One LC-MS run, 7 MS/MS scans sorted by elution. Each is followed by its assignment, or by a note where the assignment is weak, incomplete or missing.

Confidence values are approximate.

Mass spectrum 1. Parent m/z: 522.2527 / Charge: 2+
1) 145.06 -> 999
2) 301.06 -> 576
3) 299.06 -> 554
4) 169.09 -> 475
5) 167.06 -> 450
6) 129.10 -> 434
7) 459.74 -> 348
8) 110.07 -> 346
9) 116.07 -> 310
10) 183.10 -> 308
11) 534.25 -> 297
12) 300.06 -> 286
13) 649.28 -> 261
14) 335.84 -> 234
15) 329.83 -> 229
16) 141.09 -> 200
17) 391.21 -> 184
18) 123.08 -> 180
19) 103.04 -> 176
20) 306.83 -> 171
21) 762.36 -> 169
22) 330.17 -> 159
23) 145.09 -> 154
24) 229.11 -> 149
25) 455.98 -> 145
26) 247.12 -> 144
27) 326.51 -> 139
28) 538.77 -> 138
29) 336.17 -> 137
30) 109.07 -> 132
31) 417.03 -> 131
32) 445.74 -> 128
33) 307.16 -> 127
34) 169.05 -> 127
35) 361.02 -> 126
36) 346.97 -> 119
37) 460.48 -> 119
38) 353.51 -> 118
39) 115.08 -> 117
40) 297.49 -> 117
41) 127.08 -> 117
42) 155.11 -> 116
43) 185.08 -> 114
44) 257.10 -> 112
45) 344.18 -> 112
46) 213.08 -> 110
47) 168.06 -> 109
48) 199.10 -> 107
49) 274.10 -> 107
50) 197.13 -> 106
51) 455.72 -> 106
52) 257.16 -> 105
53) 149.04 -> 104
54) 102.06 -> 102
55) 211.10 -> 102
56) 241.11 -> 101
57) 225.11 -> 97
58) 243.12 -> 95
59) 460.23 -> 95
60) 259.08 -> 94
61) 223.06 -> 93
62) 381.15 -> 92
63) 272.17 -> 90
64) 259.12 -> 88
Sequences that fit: unidentified

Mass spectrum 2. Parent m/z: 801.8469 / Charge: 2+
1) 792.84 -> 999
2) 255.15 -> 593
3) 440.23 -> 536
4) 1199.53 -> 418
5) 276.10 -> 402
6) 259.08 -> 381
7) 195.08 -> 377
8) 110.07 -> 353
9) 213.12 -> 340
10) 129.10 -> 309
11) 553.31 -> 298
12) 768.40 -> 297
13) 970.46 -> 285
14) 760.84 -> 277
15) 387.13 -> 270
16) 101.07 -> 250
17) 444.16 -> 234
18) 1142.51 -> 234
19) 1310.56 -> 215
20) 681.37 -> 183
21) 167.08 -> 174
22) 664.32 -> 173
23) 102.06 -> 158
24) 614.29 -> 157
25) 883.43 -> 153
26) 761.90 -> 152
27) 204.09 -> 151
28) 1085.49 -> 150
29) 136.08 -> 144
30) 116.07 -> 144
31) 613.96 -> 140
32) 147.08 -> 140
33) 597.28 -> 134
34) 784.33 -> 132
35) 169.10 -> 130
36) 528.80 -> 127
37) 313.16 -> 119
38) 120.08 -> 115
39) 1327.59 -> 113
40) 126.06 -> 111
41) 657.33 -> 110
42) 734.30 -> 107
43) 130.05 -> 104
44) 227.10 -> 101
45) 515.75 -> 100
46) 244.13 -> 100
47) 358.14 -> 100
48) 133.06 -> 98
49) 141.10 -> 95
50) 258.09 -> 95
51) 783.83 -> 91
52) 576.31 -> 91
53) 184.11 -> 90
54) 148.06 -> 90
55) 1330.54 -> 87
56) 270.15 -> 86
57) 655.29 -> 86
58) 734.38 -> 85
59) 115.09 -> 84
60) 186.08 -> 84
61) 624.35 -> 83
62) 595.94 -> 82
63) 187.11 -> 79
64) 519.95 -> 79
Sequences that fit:
1) QM(+15.99)QGGDSDSGALGQHV [99%]
PTMs: oxidation on M2
Molecular formula: C62H99N21O27S
Residues whose order the peaks leave open: Q1-M2, G13-Q14, H15-V16
Fragment assignments:
101.07 → a1
110.07 → immonium H
255.15 → y2
258.09 → b2-H2O
259.08 → b2-NH3
276.10 → b2
358.14 → int QGGD
387.13 → b3-NH3
440.23 → y4
444.16 → b4-NH3
553.31 → y5
624.35 → y6
655.29 → y14-H2O^2
681.37 → y7
734.30 → b15-H2O^2
768.40 → y8
792.84 → prec-H2O^2
883.43 → y9
970.46 → y10
1085.49 → y11
1142.51 → y12
1199.53 → y13
1310.56 → y14-NH3
1327.59 → y14
1330.54 → b14-H2O

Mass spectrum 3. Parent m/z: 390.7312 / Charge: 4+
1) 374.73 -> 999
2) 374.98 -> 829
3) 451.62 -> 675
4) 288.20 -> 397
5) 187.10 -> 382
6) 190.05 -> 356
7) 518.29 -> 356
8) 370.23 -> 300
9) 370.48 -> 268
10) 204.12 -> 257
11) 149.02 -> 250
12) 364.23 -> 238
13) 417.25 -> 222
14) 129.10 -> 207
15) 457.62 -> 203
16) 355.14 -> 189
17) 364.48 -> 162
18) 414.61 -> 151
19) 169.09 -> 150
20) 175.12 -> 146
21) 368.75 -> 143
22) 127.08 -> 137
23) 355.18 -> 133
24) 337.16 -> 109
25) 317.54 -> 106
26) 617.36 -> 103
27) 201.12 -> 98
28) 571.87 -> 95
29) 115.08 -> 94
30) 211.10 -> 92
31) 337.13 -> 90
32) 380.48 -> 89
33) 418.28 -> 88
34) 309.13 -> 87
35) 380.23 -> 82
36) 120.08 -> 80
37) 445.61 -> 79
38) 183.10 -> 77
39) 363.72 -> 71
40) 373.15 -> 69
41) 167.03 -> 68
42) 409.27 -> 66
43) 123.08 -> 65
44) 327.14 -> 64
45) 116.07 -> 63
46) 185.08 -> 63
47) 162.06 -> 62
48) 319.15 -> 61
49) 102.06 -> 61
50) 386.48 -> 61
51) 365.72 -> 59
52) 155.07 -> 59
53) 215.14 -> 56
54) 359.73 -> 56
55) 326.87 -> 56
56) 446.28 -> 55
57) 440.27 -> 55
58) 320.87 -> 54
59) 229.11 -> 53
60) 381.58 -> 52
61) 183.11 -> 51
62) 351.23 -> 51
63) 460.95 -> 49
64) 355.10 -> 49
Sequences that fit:
1) (+42.01)-M(+15.99)EVKRLKVTELR [99%]
PTMs: acetylation on the N-terminus and oxidation on M1
Molecular formula: C67H122N20O20S
Residues whose order the peaks leave open: K4-K7
Fragment assignments:
102.06 → immonium E
162.06 → a1
175.12 → y1
190.05 → b1
288.20 → y2
364.23 → y6-H2O^2
374.73 → prec-CH4SO^4
374.98 → prec-CH4SO^4 M+1
381.58 → y9^3
386.48 → prec-NH3^4
414.61 → y10^3
417.25 → y3
457.62 → y11^3
518.29 → y4
571.87 → y9^2
617.36 → y5

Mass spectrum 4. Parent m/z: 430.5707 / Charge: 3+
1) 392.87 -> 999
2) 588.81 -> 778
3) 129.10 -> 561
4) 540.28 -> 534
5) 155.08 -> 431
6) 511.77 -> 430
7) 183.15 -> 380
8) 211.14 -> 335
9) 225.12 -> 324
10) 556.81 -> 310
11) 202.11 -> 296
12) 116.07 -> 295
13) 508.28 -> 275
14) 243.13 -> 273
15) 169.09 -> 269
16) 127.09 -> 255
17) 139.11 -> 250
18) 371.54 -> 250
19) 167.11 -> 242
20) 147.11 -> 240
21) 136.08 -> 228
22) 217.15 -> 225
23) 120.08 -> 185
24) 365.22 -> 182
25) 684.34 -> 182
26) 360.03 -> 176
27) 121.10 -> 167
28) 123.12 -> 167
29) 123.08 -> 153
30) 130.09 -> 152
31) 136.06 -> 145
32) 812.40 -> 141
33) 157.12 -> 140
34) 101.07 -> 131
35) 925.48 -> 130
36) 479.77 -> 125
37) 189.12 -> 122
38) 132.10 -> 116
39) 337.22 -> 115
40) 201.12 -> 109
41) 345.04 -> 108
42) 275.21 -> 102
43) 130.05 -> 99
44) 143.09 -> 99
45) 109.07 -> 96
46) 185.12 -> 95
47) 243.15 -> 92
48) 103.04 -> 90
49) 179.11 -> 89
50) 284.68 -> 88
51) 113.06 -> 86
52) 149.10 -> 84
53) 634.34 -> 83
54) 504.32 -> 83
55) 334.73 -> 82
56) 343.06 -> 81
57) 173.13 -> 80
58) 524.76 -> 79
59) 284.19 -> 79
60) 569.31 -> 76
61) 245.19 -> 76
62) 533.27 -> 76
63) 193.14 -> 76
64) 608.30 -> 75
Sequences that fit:
1) LPGPLQDM(+15.99)FKK [99%]
PTMs: oxidation on M8
Molecular formula: C59H96N14O16S
Residues whose order the peaks leave open: M8-F9
Fragment assignments:
101.07 → immonium Q
120.08 → immonium F
129.10 → y1-H2O
130.09 → y1-NH3
147.11 → y1
183.15 → a2
211.14 → b2
275.21 → y2
337.22 → a4
365.22 → b4
392.87 → y10^3
479.77 → y8-CH4SO^2
508.28 → y9-CH4SO^2
511.77 → y8^2
540.28 → y9^2
556.81 → y10-CH4SO^2
569.31 → y4
588.81 → y10^2
608.30 → int PGPLQD
684.34 → y5
812.40 → y6
925.48 → y7

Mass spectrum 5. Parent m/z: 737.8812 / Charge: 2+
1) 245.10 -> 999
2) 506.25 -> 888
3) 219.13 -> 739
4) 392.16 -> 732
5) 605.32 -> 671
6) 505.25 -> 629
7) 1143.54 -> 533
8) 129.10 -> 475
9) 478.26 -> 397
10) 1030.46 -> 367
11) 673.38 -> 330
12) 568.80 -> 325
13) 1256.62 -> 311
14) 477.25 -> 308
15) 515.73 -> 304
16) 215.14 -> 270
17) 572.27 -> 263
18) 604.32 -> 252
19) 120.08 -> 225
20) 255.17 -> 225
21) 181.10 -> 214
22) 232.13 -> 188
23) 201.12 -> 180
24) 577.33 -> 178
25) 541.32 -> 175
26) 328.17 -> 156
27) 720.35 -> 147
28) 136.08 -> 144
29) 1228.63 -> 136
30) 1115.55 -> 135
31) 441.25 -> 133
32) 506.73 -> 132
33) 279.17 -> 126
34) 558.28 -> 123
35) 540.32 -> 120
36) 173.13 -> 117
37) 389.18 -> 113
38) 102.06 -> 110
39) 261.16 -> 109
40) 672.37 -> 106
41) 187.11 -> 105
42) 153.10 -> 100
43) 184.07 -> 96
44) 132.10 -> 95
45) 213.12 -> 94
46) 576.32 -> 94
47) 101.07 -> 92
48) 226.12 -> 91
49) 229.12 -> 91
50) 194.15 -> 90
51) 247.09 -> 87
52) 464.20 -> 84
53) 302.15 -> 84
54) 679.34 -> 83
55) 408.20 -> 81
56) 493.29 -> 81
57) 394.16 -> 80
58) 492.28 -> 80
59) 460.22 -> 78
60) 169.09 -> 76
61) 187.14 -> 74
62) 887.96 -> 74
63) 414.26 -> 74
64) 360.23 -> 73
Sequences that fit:
1) ADNQTRDTQLITV [90%]
PTMs: none
Molecular formula: C60H103N19O24
Residues whose order the peaks leave open: A1-Q9
Fragment assignments:
101.07 → immonium Q
201.12 → y2-H2O
219.13 → y2
506.73 → b9-H2O^2
515.73 → b9^2
572.27 → b10^2
679.34 → b12^2
1030.46 → b9
1115.55 → a10
1143.54 → b10
1228.63 → a11
1256.62 → b11

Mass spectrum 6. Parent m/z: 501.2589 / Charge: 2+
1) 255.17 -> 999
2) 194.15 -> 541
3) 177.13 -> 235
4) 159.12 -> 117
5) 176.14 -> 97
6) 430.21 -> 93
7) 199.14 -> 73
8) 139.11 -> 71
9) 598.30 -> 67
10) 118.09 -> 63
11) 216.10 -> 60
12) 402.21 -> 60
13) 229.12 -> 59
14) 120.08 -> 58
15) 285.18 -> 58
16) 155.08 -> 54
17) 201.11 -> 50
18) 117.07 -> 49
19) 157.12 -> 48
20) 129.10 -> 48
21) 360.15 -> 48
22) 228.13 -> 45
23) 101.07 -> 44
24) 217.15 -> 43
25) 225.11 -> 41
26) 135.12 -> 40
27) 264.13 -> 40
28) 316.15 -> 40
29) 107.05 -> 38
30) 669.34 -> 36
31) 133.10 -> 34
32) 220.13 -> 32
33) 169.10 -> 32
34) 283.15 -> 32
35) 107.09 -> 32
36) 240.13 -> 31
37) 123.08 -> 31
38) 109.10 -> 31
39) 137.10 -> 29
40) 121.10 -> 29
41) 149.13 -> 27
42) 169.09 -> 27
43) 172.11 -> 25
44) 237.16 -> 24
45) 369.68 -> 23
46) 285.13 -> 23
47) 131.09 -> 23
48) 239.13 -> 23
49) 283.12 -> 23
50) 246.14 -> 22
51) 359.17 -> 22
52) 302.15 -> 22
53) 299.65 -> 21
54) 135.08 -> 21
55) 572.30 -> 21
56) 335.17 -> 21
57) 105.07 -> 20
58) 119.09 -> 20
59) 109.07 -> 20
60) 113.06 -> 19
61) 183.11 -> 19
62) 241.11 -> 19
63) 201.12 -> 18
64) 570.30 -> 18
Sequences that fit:
1) PGFGAPAASQV [90%]
PTMs: none
Molecular formula: C45H68N12O14
Residues whose order the peaks leave open: P1-G2, P6-A7
Fragment assignments:
101.07 → immonium Q
118.09 → y1
120.08 → immonium F
155.08 → b2
228.13 → y2-H2O
229.12 → y2-NH3
246.14 → y2
302.15 → b3
316.15 → y3-NH3
359.17 → b4
402.21 → a5
430.21 → b5
570.30 → a7
572.30 → y6
598.30 → b7
669.34 → b8

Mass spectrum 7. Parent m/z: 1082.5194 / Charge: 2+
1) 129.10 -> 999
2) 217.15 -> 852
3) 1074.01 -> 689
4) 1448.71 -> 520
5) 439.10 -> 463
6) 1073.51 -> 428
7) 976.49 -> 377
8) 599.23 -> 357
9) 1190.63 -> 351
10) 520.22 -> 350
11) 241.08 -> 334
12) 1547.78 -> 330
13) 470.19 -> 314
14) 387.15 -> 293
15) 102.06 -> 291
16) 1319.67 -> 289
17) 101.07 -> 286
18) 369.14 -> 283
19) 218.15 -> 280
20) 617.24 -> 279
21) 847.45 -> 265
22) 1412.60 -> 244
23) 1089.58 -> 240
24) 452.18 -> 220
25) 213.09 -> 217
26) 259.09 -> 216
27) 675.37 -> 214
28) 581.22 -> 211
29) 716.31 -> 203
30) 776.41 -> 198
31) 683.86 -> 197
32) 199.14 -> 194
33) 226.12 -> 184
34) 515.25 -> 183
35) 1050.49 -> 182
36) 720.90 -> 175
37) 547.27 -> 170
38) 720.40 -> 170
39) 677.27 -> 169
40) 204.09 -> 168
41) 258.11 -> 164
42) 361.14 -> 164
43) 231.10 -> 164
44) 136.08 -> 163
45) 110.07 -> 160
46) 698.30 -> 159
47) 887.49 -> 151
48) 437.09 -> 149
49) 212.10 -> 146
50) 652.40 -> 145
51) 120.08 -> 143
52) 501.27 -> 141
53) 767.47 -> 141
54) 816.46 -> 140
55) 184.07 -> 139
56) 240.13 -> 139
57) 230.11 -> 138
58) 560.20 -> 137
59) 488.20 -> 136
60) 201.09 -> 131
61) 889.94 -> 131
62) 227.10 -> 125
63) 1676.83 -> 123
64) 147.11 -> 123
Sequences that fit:
1) EEQTEVEETIEATKAEEAK [99%]
PTMs: none
Molecular formula: C89H146N22O40
Residues whose order the peaks leave open: A15-E17
Fragment assignments:
101.07 → immonium Q
102.06 → a1
129.10 → y1-H2O
147.11 → y1
201.09 → int EA
212.10 → int QT-H2O
218.15 → y2
230.11 → int QT
231.10 → a2
241.08 → b2-H2O
258.11 → int EQ
259.09 → b2
369.14 → b3-H2O
387.15 → b3
470.19 → b4-H2O
488.20 → b4
547.27 → y5
599.23 → b5-H2O
617.24 → b5
675.37 → y6
698.30 → b6-H2O
716.31 → b6
776.41 → y7
847.45 → y8
976.49 → y9
1073.51 → prec-H2O^2
1074.01 → prec-NH3^2
1089.58 → y10
1190.63 → y11
1319.67 → y12
1448.71 → y13
1547.78 → y14
1676.83 → y15

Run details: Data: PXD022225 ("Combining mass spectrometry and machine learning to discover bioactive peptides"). The sample under study is from Mus musculus. Heat-stabilized tissue extracted with 0.5% acetic acid or 6 M urea, 10 kDa MWCO filtration, C8 StageTips, no reduction/alkylation; nano-LC C18 160 min gradient on Q Exactive/QE HF, top6 HCD DDA. Experimental condition: material: brain; strain: C57BL/KS; genotype: Lepr db/+; health: lean control; time: age 15 weeks. Measurement was carried out with no protease digestion. Fragmentation: HCD.